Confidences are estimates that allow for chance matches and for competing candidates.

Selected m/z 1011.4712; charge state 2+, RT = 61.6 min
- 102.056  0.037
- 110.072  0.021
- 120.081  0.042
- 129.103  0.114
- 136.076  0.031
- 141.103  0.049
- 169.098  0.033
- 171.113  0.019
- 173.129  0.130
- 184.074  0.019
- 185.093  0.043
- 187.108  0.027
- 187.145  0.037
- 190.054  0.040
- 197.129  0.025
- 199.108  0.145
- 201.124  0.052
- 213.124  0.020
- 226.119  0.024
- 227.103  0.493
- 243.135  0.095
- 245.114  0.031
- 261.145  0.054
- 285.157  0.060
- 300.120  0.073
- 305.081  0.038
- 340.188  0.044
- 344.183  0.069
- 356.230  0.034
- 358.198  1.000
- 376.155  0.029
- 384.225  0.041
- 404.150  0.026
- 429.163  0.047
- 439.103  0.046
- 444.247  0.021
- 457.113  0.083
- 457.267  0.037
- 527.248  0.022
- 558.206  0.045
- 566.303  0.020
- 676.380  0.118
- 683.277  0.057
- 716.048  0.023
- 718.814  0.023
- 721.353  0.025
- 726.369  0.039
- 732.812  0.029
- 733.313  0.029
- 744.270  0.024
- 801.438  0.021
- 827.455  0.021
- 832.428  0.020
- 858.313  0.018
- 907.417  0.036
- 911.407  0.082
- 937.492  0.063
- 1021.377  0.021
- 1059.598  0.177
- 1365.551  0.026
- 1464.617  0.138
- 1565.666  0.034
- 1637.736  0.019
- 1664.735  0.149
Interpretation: SLPSDEEGENYSKEVPEI, strong
Mods: none
Molecular formula: C86H132N20O36
Calculated monoisotopic mass: 2020.9113 Da
Precursor error: +8.2 ppm
Bond coverage: 7 of 17
From protein: Proenkephalin-A (Penk, P22005)
Protein positions: 241-258
Organism: Mus musculus
Precursor neutral mass: 2020.928 Da
Peak labels: 358.198 -> y3 | 1664.735 -> b15 | 173.129 -> a2 | 243.135 -> y2-H2O | 911.407 -> y16^2 | 300.120 -> int. PSD | 261.145 -> y2 | 201.124 -> b2 | 429.163 -> int. PSDE | 558.206 -> int. PSDEE | 340.188 -> y3-H2O | 102.056 -> imm(E) | 457.267 -> y4 | 1565.666 -> b14 | 136.076 -> imm(Y) | 718.814 -> b13^2 | 801.438 -> y7 | 444.247 -> int. SKEV | 1637.736 -> y14

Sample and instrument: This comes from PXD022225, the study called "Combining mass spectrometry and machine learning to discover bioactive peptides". Sampled organism(s): Mus musculus. Peptidome map of seven metabolically active mouse tissues (liver, muscle, ileum, brain, pancreas, epididymal and subcutaneous fat) from four diabetes-research mouse groups: leptin receptor-deficient db/db versus db/+ on C57BL/KS, and C57BL/6J on low-fat versus high-fat diet, with 12 animals per group. The data were used to train a machine learning model that ranks candidate bioactive peptides, some of which were then tested for function. The peptides under study were measured in the absence of a protease digestion step. Fragmentation: HCD.